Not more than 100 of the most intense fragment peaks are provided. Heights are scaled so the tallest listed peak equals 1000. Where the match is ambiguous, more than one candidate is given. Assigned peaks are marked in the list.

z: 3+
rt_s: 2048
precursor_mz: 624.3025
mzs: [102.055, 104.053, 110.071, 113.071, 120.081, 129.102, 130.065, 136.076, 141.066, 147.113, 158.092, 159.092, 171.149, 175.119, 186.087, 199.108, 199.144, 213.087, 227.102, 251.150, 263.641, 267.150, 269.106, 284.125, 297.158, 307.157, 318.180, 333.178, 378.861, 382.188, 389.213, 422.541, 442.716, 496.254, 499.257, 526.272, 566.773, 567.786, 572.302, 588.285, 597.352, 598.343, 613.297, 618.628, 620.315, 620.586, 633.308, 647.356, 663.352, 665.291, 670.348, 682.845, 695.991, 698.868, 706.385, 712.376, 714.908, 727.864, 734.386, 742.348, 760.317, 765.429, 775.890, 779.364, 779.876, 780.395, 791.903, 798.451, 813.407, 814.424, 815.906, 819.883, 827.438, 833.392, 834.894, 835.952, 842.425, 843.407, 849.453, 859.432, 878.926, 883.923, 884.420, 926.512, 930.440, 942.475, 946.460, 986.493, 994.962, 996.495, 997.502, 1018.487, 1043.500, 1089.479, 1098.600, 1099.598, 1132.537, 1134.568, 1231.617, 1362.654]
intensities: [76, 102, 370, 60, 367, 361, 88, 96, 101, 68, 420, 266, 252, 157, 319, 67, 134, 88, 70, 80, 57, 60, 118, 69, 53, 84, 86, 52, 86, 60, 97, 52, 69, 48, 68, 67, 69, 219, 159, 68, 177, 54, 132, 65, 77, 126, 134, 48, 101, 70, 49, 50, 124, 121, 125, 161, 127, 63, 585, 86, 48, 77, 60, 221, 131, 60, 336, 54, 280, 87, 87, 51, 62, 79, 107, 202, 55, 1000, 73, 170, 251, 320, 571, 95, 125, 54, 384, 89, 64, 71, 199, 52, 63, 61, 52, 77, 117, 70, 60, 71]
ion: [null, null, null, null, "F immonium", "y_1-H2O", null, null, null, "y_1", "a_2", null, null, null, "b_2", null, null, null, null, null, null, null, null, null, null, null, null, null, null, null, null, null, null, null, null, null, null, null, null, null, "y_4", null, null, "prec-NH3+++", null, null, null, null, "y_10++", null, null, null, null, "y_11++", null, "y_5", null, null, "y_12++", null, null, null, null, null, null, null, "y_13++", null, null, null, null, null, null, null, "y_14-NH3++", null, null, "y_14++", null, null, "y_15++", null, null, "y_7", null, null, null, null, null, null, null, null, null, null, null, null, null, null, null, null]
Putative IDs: {"NACDAARQDLTDFFRK": "99%"}
Molecular formula: C79H123N25O26S | Theoretical neutral mass: 1869.8792 Da | Matched intensity: 33% | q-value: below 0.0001 | Measured neutral mass: 1869.886 Da | Residues the ladder does not order: R7-D9, L10-T11, F13-R15
Another precursor seems to contribute: TLREYAPDWVMHLAAESHVDR [z=4] - y_1 = 175.119, y_3 = 389.213, y_4 = 526.272, y_6 = 742.348, y_8 = 884.420, b_8 = 946.460, y_9 = 997.502, b_9 = 1132.537, y_10 = 1134.568, b_10 = 1231.617, b_11 = 1362.654

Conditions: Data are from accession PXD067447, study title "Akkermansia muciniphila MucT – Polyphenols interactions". The sample analysed here came from Akkermansia muciniphila ATCC BAA-835. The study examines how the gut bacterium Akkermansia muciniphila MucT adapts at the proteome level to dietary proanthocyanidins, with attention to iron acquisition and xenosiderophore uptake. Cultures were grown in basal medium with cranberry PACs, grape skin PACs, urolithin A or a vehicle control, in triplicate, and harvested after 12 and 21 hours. Proteolysis was carried out with trypsin. The fragmentation method was HCD, and the measurements were made on Orbitrap Exploris 480.